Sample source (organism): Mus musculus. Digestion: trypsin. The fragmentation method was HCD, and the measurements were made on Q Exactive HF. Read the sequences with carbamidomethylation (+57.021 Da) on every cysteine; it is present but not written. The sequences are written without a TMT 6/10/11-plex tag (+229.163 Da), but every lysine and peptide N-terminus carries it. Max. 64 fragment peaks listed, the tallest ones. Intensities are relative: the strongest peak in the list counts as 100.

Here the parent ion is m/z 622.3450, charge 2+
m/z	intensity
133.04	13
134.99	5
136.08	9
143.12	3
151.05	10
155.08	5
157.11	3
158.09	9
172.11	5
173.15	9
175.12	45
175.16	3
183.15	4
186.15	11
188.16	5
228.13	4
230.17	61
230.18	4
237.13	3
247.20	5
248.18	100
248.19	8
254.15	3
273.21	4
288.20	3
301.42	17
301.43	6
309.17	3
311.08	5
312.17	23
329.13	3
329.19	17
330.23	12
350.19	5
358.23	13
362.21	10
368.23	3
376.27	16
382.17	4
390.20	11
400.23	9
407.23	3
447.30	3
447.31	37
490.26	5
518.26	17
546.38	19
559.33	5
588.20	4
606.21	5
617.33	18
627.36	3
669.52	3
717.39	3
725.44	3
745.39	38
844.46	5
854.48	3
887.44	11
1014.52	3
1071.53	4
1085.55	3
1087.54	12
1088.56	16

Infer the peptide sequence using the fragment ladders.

For precursor m/z 622.3450 and charge 2+: neutral mass 1242.675 Da.

The y series goes from the C-terminus, and its starting value is water plus a proton (19.018):
y1 175.12: +156.10 = R
y3 329.19: +154.07 = tentatively G + P, order unknown
y4 400.23: +71.04 = A
y6 627.36: +227.13 = tentatively A + R, or L/I + N, or Q + V, order unknown
y8 854.48: +227.12 = tentatively A + R, or L/I + N, or Q + V, order unknown
MH+ minus the last y ion: 389.20 = C(+57.02) with the terminal +229.16

b series, N-terminal end first, starting from the mass of a proton (1.007):
b1 390.20: +389.19 = C(+57.02) with the terminal +229.16
b2 518.26: +128.06 = Q
b3 617.33: +99.07 = V
b4 745.39: +128.06 = Q
b5 844.46: +99.07 = V

These steps get as far as CQVQVA[154.07]R, leaving the gaps open.

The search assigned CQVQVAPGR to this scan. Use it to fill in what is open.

PG accounts for the 154.07 gap (calc. 154.074).
The whole peptide comes to 1242.671 Da, against 1242.675 measured.

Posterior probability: 0.99
Annotated peaks:
- 133.04: immonium C(cam)
- 157.11: y1-H2O
- 158.09: y1-NH3
- 175.12: y1
- 230.17: intact tag
- 312.17: y3-NH3
- 329.19: y3
- 362.21: a1
- 390.20: b1
- 400.23: y4
- 490.26: a2
- 518.26: b2
- 617.33: b3
- 627.36: y6
- 717.39: a4
- 745.39: b4
- 844.46: b5
- 854.48: y8